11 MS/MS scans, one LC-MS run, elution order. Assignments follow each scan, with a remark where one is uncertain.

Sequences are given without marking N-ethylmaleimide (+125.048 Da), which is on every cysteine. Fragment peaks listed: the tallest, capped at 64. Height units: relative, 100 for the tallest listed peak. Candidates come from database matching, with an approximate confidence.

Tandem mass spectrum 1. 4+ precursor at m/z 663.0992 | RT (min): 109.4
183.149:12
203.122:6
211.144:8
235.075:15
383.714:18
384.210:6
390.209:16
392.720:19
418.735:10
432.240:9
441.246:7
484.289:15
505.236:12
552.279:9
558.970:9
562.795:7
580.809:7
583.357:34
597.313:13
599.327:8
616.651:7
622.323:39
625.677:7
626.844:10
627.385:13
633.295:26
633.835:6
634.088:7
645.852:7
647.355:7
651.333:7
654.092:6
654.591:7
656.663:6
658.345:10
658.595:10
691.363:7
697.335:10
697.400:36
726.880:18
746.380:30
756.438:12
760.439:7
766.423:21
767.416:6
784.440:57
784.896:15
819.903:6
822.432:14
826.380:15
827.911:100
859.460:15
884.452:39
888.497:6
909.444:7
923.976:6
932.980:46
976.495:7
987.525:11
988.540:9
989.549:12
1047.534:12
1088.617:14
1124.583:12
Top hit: LRDVVNSPLSDAEKHQIIQDSQR via the M+1 peak - confident, 99%
Modified residues: none | Molecular formula: C111H186N36O39
Fragment matches:
183.149:12 "internal PL-CO"
203.122:6 "unassigned"
211.144:8 "internal PL"
235.075:15 "unassigned"
383.714:18 "b7-H2O++"
384.210:6 "b7-NH3++"
390.209:16 "y3+"
392.720:19 "b7++"
418.735:10 "unassigned"
432.240:9 "b8-H2O++"
441.246:7 "b8++"
484.289:15 "b4+"
505.236:12 "y4+"
552.279:9 "y14+++"
558.970:9 "unassigned"
562.795:7 "y9++"
580.809:7 "unassigned"
583.357:34 "b5+"
597.313:13 "b16+++"
599.327:8 "unassigned"
616.651:7 "unassigned"
622.323:39 "y16+++"
625.677:7 "unassigned"
626.844:10 "y10++"
627.385:13 "unassigned"
633.295:26 "y5+"
633.835:6 "unassigned"
634.088:7 "unassigned"
645.852:7 "unassigned"
647.355:7 "unassigned"
651.333:7 "y17+++"
654.092:6 "unassigned"
654.591:7 "unassigned"
656.663:6 "unassigned"
658.345:10 "parent-H2O++++"
658.595:10 "parent-NH3++++"
691.363:7 "y11++"
697.335:10 "unassigned"
697.400:36 "b6+"
726.880:18 "y12++"
746.380:30 "y6+"
756.438:12 "unassigned"
760.439:7 "unassigned"
766.423:21 "b7-H2O+"
767.416:6 "unassigned"
784.440:57 "unassigned"
784.896:15 "unassigned"
819.903:6 "unassigned"
822.432:14 "b15-H2O++"
826.380:15 "unassigned"
827.911:100 "y14++"
859.460:15 "y7+"
884.452:39 "y15++"
888.497:6 "unassigned"
909.444:7 "unassigned"
923.976:6 "y16-H2O++"
932.980:46 "y16++"
976.495:7 "y17++"
987.525:11 "y8+"
988.540:9 "unassigned"
989.549:12 "unassigned"
1047.534:12 "unassigned"
1088.617:14 "unassigned"
1124.583:12 "y9+"

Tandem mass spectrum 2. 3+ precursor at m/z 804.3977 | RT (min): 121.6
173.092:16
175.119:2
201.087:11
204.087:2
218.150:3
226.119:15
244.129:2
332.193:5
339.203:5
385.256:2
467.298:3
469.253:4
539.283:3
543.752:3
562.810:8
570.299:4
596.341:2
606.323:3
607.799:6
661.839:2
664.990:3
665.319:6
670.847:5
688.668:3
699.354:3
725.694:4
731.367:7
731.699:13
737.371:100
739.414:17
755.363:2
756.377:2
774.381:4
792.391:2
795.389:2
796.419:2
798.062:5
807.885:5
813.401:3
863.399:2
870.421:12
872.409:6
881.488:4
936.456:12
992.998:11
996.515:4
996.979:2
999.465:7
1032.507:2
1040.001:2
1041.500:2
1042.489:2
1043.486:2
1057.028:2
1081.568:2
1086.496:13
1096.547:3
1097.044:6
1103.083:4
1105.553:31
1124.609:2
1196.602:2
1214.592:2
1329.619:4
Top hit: AEPQLKEWVDKSEGGWTHNAK via the M+1 peak - confident, 99%
Modified residues: none | Molecular formula: C107H160N30O34
Fragment matches:
173.092:16 "a2+"
175.119:2 "unassigned"
201.087:11 "b2+"
204.087:2 "unassigned"
218.150:3 "y2+"
226.119:15 "internal PQ"
244.129:2 "internal DK"
332.193:5 "y3+"
339.203:5 "internal PQL"
385.256:2 "unassigned"
467.298:3 "internal PQLK"
469.253:4 "y4+"
539.283:3 "b5+"
543.752:3 "y10++"
562.810:8 "unassigned"
570.299:4 "y5+"
596.341:2 "internal PQLKE"
606.323:3 "unassigned"
607.799:6 "y11++"
661.839:2 "unassigned"
664.990:3 "unassigned"
665.319:6 "y12++"
670.847:5 "unassigned"
688.668:3 "unassigned"
699.354:3 "unassigned"
725.694:4 "unassigned"
731.367:7 "unassigned"
731.699:13 "unassigned"
737.371:100 "y19+++"
739.414:17 "unassigned"
755.363:2 "unassigned"
756.377:2 "y6+"
774.381:4 "unassigned"
792.391:2 "unassigned"
795.389:2 "y7-H2O+"
796.419:2 "b7+"
798.062:5 "parent-H2O+++"
807.885:5 "y14++"
813.401:3 "y7+"
863.399:2 "y15-H2O++"
870.421:12 "y8+"
872.409:6 "y15++"
881.488:4 "unassigned"
936.456:12 "y16++"
992.998:11 "y17++"
996.515:4 "unassigned"
996.979:2 "unassigned"
999.465:7 "y9+"
1032.507:2 "unassigned"
1040.001:2 "b18++"
1041.500:2 "unassigned"
1042.489:2 "unassigned"
1043.486:2 "unassigned"
1057.028:2 "y18++"
1081.568:2 "b9+"
1086.496:13 "y10+"
1096.547:3 "y19-H2O++"
1097.044:6 "y19-NH3++"
1103.083:4 "unassigned"
1105.553:31 "y19++"
1124.609:2 "unassigned"
1196.602:2 "b10+"
1214.592:2 "y11+"
1329.619:4 "y12+"

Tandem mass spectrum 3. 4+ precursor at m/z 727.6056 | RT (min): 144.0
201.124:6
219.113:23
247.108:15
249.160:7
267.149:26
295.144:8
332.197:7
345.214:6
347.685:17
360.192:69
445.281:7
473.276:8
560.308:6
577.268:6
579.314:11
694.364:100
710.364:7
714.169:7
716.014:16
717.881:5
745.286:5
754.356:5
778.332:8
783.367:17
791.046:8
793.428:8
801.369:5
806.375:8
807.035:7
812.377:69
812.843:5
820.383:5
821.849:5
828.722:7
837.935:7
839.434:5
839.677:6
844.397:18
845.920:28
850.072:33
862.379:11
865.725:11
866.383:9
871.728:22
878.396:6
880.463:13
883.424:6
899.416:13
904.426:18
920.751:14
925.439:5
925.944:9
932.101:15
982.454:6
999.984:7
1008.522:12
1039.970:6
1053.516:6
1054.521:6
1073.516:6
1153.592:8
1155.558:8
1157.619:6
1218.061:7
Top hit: (+26.02)-IGYLSSDFGNHPTSHLM(+15.99)QSVPGLHDR - probable, 85%
Modified residues: an acetaldehyde adduct on the N-terminus and oxidation on M17
Fragment matches:
201.124:6 "internal LS"
219.113:23 "unassigned"
247.108:15 "unassigned"
249.160:7 "unassigned"
267.149:26 "unassigned"
295.144:8 "unassigned"
332.197:7 "a3+"
345.214:6 "unassigned"
347.685:17 "y6++"
360.192:69 "b3+"
445.281:7 "a4+"
473.276:8 "b4+"
560.308:6 "b5+"
577.268:6 "unassigned"
579.314:11 "unassigned"
694.364:100 "y6+"
710.364:7 "unassigned"
714.169:7 "unassigned"
716.014:16 "y19+++"
717.881:5 "unassigned"
745.286:5 "unassigned"
754.356:5 "y20+++"
778.332:8 "unassigned"
783.367:17 "y21+++"
791.046:8 "unassigned"
793.428:8 "y7+"
801.369:5 "unassigned"
806.375:8 "unassigned"
807.035:7 "unassigned"
812.377:69 "y22+++"
812.843:5 "unassigned"
820.383:5 "b15++"
821.849:5 "unassigned"
828.722:7 "unassigned"
837.935:7 "unassigned"
839.434:5 "unassigned"
839.677:6 "unassigned"
844.397:18 "unassigned"
845.920:28 "y15++"
850.072:33 "y23+++"
862.379:11 "unassigned"
865.725:11 "unassigned"
866.383:9 "unassigned"
871.728:22 "unassigned"
878.396:6 "unassigned"
880.463:13 "y8+"
883.424:6 "unassigned"
899.416:13 "unassigned"
904.426:18 "y24+++"
920.751:14 "unassigned"
925.439:5 "unassigned"
925.944:9 "unassigned"
932.101:15 "unassigned"
982.454:6 "unassigned"
999.984:7 "y18++"
1008.522:12 "y9+"
1039.970:6 "unassigned"
1053.516:6 "unassigned"
1054.521:6 "unassigned"
1073.516:6 "y19++"
1153.592:8 "unassigned"
1155.558:8 "y10+"
1157.619:6 "unassigned"
1218.061:7 "y22++"

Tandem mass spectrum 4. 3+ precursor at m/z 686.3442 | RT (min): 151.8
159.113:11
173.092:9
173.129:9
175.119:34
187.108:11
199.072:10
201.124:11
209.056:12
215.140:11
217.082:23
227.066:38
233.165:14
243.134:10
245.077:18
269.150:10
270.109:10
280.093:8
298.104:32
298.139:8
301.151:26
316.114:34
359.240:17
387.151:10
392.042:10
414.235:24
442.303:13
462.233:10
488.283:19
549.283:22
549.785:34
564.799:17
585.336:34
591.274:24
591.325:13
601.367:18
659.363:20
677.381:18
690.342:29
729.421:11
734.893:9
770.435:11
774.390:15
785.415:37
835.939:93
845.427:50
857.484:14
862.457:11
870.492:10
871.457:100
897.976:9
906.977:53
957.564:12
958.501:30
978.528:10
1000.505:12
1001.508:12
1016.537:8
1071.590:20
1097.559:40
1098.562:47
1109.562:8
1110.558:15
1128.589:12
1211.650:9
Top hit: (+42.01)-DSAATTDEERQLLPELAR - probable, 85%
Modified residues: acetylation on the N-terminus | Molecular formula: C85H141N25O34
Fragment matches:
159.113:11 "unassigned"
173.092:9 "internal AT"
173.129:9 "unassigned"
175.119:34 "y1+"
187.108:11 "unassigned"
199.072:10 "unassigned"
201.124:11 "unassigned"
209.056:12 "unassigned"
215.140:11 "internal EL-CO"
217.082:23 "a2+"
227.066:38 "b2-H2O+"
233.165:14 "unassigned"
243.134:10 "internal EL"
245.077:18 "b2+"
269.150:10 "unassigned"
270.109:10 "unassigned"
280.093:8 "unassigned"
298.104:32 "b3-H2O+"
298.139:8 "unassigned"
301.151:26 "unassigned"
316.114:34 "b3+"
359.240:17 "y3+"
387.151:10 "b4+"
392.042:10 "unassigned"
414.235:24 "unassigned"
442.303:13 "unassigned"
462.233:10 "unassigned"
488.283:19 "y4+"
549.283:22 "unassigned"
549.785:34 "unassigned"
564.799:17 "unassigned"
585.336:34 "y5+"
591.274:24 "unassigned"
591.325:13 "unassigned"
601.367:18 "unassigned"
659.363:20 "unassigned"
677.381:18 "y11++"
690.342:29 "unassigned"
729.421:11 "unassigned"
734.893:9 "y12++"
770.435:11 "unassigned"
774.390:15 "unassigned"
785.415:37 "y13++"
835.939:93 "y14++"
845.427:50 "unassigned"
857.484:14 "unassigned"
862.457:11 "y15-H2O++"
870.492:10 "unassigned"
871.457:100 "y15++"
897.976:9 "y16-H2O++"
906.977:53 "y16++"
957.564:12 "unassigned"
958.501:30 "unassigned"
978.528:10 "unassigned"
1000.505:12 "unassigned"
1001.508:12 "unassigned"
1016.537:8 "unassigned"
1071.590:20 "unassigned"
1097.559:40 "unassigned"
1098.562:47 "unassigned"
1109.562:8 "unassigned"
1110.558:15 "unassigned"
1128.589:12 "unassigned"
1211.650:9 "unassigned"

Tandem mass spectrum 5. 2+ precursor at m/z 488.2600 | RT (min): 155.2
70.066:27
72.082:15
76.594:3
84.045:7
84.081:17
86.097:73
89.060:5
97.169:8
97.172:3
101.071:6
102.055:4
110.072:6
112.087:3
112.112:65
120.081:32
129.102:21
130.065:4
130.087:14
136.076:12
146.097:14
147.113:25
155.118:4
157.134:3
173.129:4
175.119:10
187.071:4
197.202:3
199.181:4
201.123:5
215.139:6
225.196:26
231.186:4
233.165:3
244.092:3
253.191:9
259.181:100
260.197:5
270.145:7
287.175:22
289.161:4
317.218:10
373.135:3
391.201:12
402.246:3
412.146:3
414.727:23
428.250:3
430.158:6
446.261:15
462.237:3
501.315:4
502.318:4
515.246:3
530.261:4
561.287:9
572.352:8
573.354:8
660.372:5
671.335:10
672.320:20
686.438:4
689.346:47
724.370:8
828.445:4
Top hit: no peptide assigned

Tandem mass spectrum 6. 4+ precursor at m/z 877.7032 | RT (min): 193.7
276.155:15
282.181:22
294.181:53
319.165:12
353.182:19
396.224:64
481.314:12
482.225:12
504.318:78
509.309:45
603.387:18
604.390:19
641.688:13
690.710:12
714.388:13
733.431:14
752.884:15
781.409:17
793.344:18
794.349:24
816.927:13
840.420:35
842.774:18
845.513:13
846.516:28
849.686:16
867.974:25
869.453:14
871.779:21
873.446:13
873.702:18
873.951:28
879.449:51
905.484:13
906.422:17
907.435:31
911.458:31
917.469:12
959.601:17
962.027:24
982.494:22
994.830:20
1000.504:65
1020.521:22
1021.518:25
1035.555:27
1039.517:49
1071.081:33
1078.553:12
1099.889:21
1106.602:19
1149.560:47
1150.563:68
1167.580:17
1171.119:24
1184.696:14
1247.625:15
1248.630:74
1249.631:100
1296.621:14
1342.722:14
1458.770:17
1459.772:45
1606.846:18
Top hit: (+26.02)-LAANLPLNSERHPLQELFAAEQGAAGQHLEEK - probable, 85%
Modified residues: an acetaldehyde adduct on the N-terminus
Fragment matches:
276.155:15 "y2+"
282.181:22 "b3+"
294.181:53 "unassigned"
319.165:12 "unassigned"
353.182:19 "unassigned"
396.224:64 "b4+"
481.314:12 "a5+"
482.225:12 "unassigned"
504.318:78 "unassigned"
509.309:45 "b5+"
603.387:18 "unassigned"
604.390:19 "unassigned"
641.688:13 "b17+++"
690.710:12 "b18+++"
714.388:13 "b19+++"
733.431:14 "unassigned"
752.884:15 "unassigned"
781.409:17 "unassigned"
793.344:18 "unassigned"
794.349:24 "unassigned"
816.927:13 "unassigned"
840.420:35 "y7+"
842.774:18 "b23+++"
845.513:13 "unassigned"
846.516:28 "unassigned"
849.686:16 "unassigned"
867.974:25 "unassigned"
869.453:14 "unassigned"
871.779:21 "unassigned"
873.446:13 "parent-NH3++++"
873.702:18 "parent-NH3++++ iso1"
873.951:28 "parent-NH3++++ iso2"
879.449:51 "unassigned"
905.484:13 "b16++"
906.422:17 "unassigned"
907.435:31 "unassigned"
911.458:31 "y8+"
917.469:12 "unassigned"
959.601:17 "unassigned"
962.027:24 "b17++"
982.494:22 "y9+"
994.830:20 "unassigned"
1000.504:65 "y27+++"
1020.521:22 "unassigned"
1021.518:25 "unassigned"
1035.555:27 "b18++"
1039.517:49 "y10+"
1071.081:33 "b19++"
1078.553:12 "unassigned"
1099.889:21 "y30+++"
1106.602:19 "b20++"
1149.560:47 "y11-H2O+"
1150.563:68 "unassigned"
1167.580:17 "y11+"
1171.119:24 "b21++"
1184.696:14 "unassigned"
1247.625:15 "unassigned"
1248.630:74 "unassigned"
1249.631:100 "unassigned"
1296.621:14 "y12+"
1342.722:14 "b12+"
1458.770:17 "unassigned"
1459.772:45 "unassigned"
1606.846:18 "unassigned"

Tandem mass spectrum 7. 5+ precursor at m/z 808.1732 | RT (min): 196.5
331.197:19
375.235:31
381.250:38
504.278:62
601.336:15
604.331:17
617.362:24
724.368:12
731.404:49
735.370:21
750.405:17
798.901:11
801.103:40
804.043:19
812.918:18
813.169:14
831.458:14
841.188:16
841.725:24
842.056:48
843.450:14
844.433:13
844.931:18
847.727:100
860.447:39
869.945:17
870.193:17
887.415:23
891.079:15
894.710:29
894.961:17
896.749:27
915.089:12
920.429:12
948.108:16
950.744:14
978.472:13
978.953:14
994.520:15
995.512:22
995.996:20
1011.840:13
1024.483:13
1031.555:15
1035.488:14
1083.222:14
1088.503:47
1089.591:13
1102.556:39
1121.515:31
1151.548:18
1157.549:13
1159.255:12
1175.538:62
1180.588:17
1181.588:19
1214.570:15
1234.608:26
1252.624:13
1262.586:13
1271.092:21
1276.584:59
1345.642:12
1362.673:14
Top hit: ETNQLESVHHPFTLPHSDDLEN(+0.98)FATSCENLESIR via the M+1 peak - unlikely, 30%; alternatively ETNQLESVHHPFTLPHSDDLENFATSCENLESIR via the M+2 peak - unlikely, 25%; alternatively ETN(+0.98)QLESVHHPFTLPHSDDLENFATSCENLESIR via the M+1 peak - unlikely, 25%
A deamidated peptide is hard to tell from a heavier isotope of the unmodified one.
Fragment matches (top candidate):
331.197:19 "unassigned"
375.235:31 "y3+"
381.250:38 "unassigned"
504.278:62 "y4+"
601.336:15 "unassigned"
604.331:17 "unassigned"
617.362:24 "y5+"
724.368:12 "unassigned"
731.404:49 "y6+"
735.370:21 "unassigned"
750.405:17 "unassigned"
798.901:11 "unassigned"
801.103:40 "unassigned"
804.043:19 "unassigned"
812.918:18 "unassigned"
813.169:14 "unassigned"
831.458:14 "unassigned"
841.188:16 "unassigned"
841.725:24 "unassigned"
842.056:48 "unassigned"
843.450:14 "unassigned"
844.433:13 "unassigned"
844.931:18 "unassigned"
847.727:100 "unassigned"
860.447:39 "y7+"
869.945:17 "unassigned"
870.193:17 "unassigned"
887.415:23 "unassigned"
891.079:15 "unassigned"
894.710:29 "unassigned"
894.961:17 "unassigned"
896.749:27 "unassigned"
915.089:12 "unassigned"
920.429:12 "unassigned"
948.108:16 "unassigned"
950.744:14 "unassigned"
978.472:13 "unassigned"
978.953:14 "unassigned"
994.520:15 "unassigned"
995.512:22 "unassigned"
995.996:20 "unassigned"
1011.840:13 "unassigned"
1024.483:13 "unassigned"
1031.555:15 "unassigned"
1035.488:14 "b18++"
1083.222:14 "unassigned"
1088.503:47 "y8+"
1089.591:13 "unassigned"
1102.556:39 "unassigned"
1121.515:31 "unassigned"
1151.548:18 "unassigned"
1157.549:13 "unassigned"
1159.255:12 "unassigned"
1175.538:62 "b10+"
1180.588:17 "unassigned"
1181.588:19 "unassigned"
1214.570:15 "unassigned"
1234.608:26 "unassigned"
1252.624:13 "unassigned"
1262.586:13 "unassigned"
1271.092:21 "unassigned"
1276.584:59 "y10+"
1345.642:12 "unassigned"
1362.673:14 "unassigned"

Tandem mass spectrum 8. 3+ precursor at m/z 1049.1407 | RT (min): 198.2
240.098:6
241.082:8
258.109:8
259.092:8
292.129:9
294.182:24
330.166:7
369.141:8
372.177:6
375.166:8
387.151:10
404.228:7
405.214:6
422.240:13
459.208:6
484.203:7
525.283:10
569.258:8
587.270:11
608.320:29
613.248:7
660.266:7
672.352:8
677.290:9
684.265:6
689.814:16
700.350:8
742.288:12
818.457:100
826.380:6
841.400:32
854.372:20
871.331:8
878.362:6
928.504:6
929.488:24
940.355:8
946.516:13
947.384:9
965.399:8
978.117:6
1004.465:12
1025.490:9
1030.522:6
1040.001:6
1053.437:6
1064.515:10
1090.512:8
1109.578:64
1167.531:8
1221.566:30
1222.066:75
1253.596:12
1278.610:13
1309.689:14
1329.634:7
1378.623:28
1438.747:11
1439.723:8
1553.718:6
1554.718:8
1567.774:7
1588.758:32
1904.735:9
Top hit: GNSFAAENSSPEEQEEESIYQPIWQFK via the M+1 peak - probable, 90%
Modified residues: none | Molecular formula: C139H198N34O50
Fragment matches:
240.098:6 "unassigned"
241.082:8 "unassigned"
258.109:8 "unassigned"
259.092:8 "unassigned"
292.129:9 "unassigned"
294.182:24 "y2+"
330.166:7 "internal ESI"
369.141:8 "internal EEQ-H2O"
372.177:6 "unassigned"
375.166:8 "unassigned"
387.151:10 "internal EEQ"
404.228:7 "y3-H2O+"
405.214:6 "y3-NH3+"
422.240:13 "y3+"
459.208:6 "internal EESI"
484.203:7 "internal PEEQ"
525.283:10 "internal QPIW"
569.258:8 "unassigned"
587.270:11 "unassigned"
608.320:29 "y4+"
613.248:7 "internal PEEQE"
660.266:7 "b7-NH3+"
672.352:8 "internal PIWQF"
677.290:9 "b7+"
684.265:6 "unassigned"
689.814:16 "unassigned"
700.350:8 "unassigned"
742.288:12 "internal PEEQEE"
818.457:100 "y6+"
826.380:6 "unassigned"
841.400:32 "unassigned"
854.372:20 "unassigned"
871.331:8 "unassigned"
878.362:6 "b9+"
928.504:6 "unassigned"
929.488:24 "y7-NH3+"
940.355:8 "unassigned"
946.516:13 "y7+"
947.384:9 "b10-H2O+"
965.399:8 "b10+"
978.117:6 "unassigned"
1004.465:12 "unassigned"
1025.490:9 "unassigned"
1030.522:6 "unassigned"
1040.001:6 "unassigned"
1053.437:6 "unassigned"
1064.515:10 "unassigned"
1090.512:8 "y17++"
1109.578:64 "y8+"
1167.531:8 "unassigned"
1221.566:30 "unassigned"
1222.066:75 "unassigned"
1253.596:12 "unassigned"
1278.610:13 "unassigned"
1309.689:14 "y10+"
1329.634:7 "unassigned"
1378.623:28 "unassigned"
1438.747:11 "y11+"
1439.723:8 "unassigned"
1553.718:6 "unassigned"
1554.718:8 "unassigned"
1567.774:7 "y12+"
1588.758:32 "unassigned"
1904.735:9 "b18-H2O+"

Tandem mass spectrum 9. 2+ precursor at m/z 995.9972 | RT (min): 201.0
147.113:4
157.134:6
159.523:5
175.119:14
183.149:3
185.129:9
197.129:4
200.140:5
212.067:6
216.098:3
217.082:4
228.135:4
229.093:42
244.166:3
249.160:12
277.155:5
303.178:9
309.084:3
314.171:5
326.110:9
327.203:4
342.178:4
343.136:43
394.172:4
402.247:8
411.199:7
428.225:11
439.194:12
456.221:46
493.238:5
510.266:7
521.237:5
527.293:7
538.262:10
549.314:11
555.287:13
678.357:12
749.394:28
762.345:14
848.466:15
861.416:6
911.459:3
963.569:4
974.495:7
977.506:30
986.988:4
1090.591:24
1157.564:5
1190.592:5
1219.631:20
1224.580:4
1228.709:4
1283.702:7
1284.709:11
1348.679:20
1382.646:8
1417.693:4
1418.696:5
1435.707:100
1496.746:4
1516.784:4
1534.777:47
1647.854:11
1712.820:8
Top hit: NNNLVSEEIEVAEFVQR via the M+1 peak - confident, 99%
Modified residues: none | Molecular formula: C85H136N24O31
Fragment matches:
147.113:4 "unassigned"
157.134:6 "unassigned"
159.523:5 "unassigned"
175.119:14 "y1+"
183.149:3 "unassigned"
185.129:9 "unassigned"
197.129:4 "unassigned"
200.140:5 "internal NL-CO"
212.067:6 "b2-NH3+"
216.098:3 "unassigned"
217.082:4 "internal SE"
228.135:4 "internal NL"
229.093:42 "b2+"
244.166:3 "unassigned"
249.160:12 "unassigned"
277.155:5 "unassigned"
303.178:9 "y2+"
309.084:3 "unassigned"
314.171:5 "unassigned"
326.110:9 "b3-NH3+"
327.203:4 "internal NLV"
342.178:4 "internal NNL"
343.136:43 "b3+"
394.172:4 "unassigned"
402.247:8 "y3+"
411.199:7 "unassigned"
428.225:11 "a4+"
439.194:12 "b4-NH3+"
456.221:46 "b4+"
493.238:5 "unassigned"
510.266:7 "unassigned"
521.237:5 "unassigned"
527.293:7 "a5+"
538.262:10 "b5-NH3+"
549.314:11 "y4+"
555.287:13 "b5+"
678.357:12 "y5+"
749.394:28 "y6+"
762.345:14 "unassigned"
848.466:15 "y7+"
861.416:6 "unassigned"
911.459:3 "unassigned"
963.569:4 "unassigned"
974.495:7 "unassigned"
977.506:30 "y8+"
986.988:4 "parent-NH3++"
1090.591:24 "y9+"
1157.564:5 "unassigned"
1190.592:5 "unassigned"
1219.631:20 "y10+"
1224.580:4 "b11-NH3+"
1228.709:4 "unassigned"
1283.702:7 "unassigned"
1284.709:11 "unassigned"
1348.679:20 "y11+"
1382.646:8 "unassigned"
1417.693:4 "y12-H2O+"
1418.696:5 "y12-H2O+ iso1"
1435.707:100 "y12+"
1496.746:4 "unassigned"
1516.784:4 "unassigned"
1534.777:47 "y13+"
1647.854:11 "y14+"
1712.820:8 "unassigned"

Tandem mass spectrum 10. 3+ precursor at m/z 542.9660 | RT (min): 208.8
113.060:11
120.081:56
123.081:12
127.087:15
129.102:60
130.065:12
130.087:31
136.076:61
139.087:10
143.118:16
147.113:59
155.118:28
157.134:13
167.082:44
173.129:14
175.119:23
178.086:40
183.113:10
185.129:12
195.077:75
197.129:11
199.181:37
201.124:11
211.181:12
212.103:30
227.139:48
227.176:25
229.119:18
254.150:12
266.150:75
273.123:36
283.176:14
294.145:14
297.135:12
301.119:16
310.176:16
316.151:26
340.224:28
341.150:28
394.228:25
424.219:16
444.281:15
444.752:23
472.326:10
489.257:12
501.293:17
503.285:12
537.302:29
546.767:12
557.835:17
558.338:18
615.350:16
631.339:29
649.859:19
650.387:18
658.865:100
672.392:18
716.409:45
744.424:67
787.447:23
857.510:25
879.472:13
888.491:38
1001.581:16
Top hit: (+26.02)-QGVSDLLTHIINYK - likely, 70%
Fragment matches:
113.060:11 "unassigned"
120.081:56 "unassigned"
123.081:12 "unassigned"
127.087:15 "a1+"
129.102:60 "y1-H2O+"
130.065:12 "unassigned"
130.087:31 "y1-NH3+"
136.076:61 "immonium Y"
139.087:10 "unassigned"
143.118:16 "unassigned"
147.113:59 "y1+"
155.118:28 "unassigned"
157.134:13 "unassigned"
167.082:44 "unassigned"
173.129:14 "unassigned"
175.119:23 "unassigned"
178.086:40 "unassigned"
183.113:10 "unassigned"
185.129:12 "unassigned"
195.077:75 "b2-NH3+"
197.129:11 "unassigned"
199.181:37 "internal LL-CO"
201.124:11 "internal DL-CO"
211.181:12 "unassigned"
212.103:30 "b2+"
227.139:48 "unassigned"
227.176:25 "internal LL"
229.119:18 "internal DL"
254.150:12 "unassigned"
266.150:75 "unassigned"
273.123:36 "unassigned"
283.176:14 "a3+"
294.145:14 "b3-NH3+"
297.135:12 "unassigned"
301.119:16 "unassigned"
310.176:16 "y2+"
316.151:26 "internal SDL"
340.224:28 "unassigned"
341.150:28 "unassigned"
394.228:25 "y6++"
424.219:16 "y3+"
444.281:15 "unassigned"
444.752:23 "y7++"
472.326:10 "unassigned"
489.257:12 "b9++"
501.293:17 "y8++"
503.285:12 "unassigned"
537.302:29 "y4+"
546.767:12 "unassigned"
557.835:17 "y9++"
558.338:18 "y9++ iso1"
615.350:16 "y10++"
631.339:29 "unassigned"
649.859:19 "y11-H2O++"
650.387:18 "y5+"
658.865:100 "y11++"
672.392:18 "unassigned"
716.409:45 "unassigned"
744.424:67 "unassigned"
787.447:23 "y6+"
857.510:25 "unassigned"
879.472:13 "unassigned"
888.491:38 "y7+"
1001.581:16 "y8+"

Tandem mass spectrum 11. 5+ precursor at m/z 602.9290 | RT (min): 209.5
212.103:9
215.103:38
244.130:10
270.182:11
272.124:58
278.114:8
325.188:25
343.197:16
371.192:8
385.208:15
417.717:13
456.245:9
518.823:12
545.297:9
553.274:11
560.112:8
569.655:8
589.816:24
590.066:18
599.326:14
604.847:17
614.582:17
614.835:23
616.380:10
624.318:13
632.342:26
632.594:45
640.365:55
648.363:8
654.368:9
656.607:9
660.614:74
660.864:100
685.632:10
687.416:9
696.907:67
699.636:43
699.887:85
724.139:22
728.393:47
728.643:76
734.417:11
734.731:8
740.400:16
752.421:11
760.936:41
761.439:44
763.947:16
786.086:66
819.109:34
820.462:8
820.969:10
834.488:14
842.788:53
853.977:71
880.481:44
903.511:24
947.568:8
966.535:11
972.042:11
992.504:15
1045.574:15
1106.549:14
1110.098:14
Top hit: VDGVLAVHEFHVWQLAGDRIIASAHIR via the M+1 peak - confident, 99%
Modified residues: none | Molecular formula: C137H213N41O36
Fragment matches:
212.103:9 "unassigned"
215.103:38 "b2+"
244.130:10 "a3+"
270.182:11 "internal GVL"
272.124:58 "b3+"
278.114:8 "unassigned"
325.188:25 "unassigned"
343.197:16 "a4+"
371.192:8 "b4+"
385.208:15 "internal DGVL"
417.717:13 "unassigned"
456.245:9 "unassigned"
518.823:12 "y9++"
545.297:9 "unassigned"
553.274:11 "unassigned"
560.112:8 "unassigned"
569.655:8 "y15+++"
589.816:24 "unassigned"
590.066:18 "unassigned"
599.326:14 "parent-NH3^5"
604.847:17 "y11++"
614.582:17 "unassigned"
614.835:23 "unassigned"
616.380:10 "unassigned"
624.318:13 "unassigned"
632.342:26 "unassigned"
632.594:45 "unassigned"
640.365:55 "y12++"
648.363:8 "y17+++"
654.368:9 "y6+"
656.607:9 "unassigned"
660.614:74 "unassigned"
660.864:100 "unassigned"
685.632:10 "unassigned"
687.416:9 "unassigned"
696.907:67 "y13++"
699.636:43 "unassigned"
699.887:85 "unassigned"
724.139:22 "unassigned"
728.393:47 "unassigned"
728.643:76 "unassigned"
734.417:11 "unassigned"
734.731:8 "unassigned"
740.400:16 "y19+++"
752.421:11 "y14-NH3++"
760.936:41 "y14++"
761.439:44 "y14++ iso1"
763.947:16 "unassigned"
786.086:66 "b21+++"
819.109:34 "y21+++"
820.462:8 "unassigned"
820.969:10 "unassigned"
834.488:14 "unassigned"
842.788:53 "y22+++"
853.977:71 "y15++"
880.481:44 "y23+++"
903.511:24 "y16++"
947.568:8 "unassigned"
966.535:11 "unassigned"
972.042:11 "y17++"
992.504:15 "unassigned"
1045.574:15 "y18++"
1106.549:14 "unassigned"
1110.098:14 "y19++"

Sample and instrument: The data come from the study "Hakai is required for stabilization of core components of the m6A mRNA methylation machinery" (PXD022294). Sampled organism(s): Drosophila melanogaster. Recorded for this sample: strain: S2R+; material: cells; genotype: control knockdown (lacZ dsRNA). Protein digestion was performed with trypsin. Instrument: Q Exactive Plus, HCD.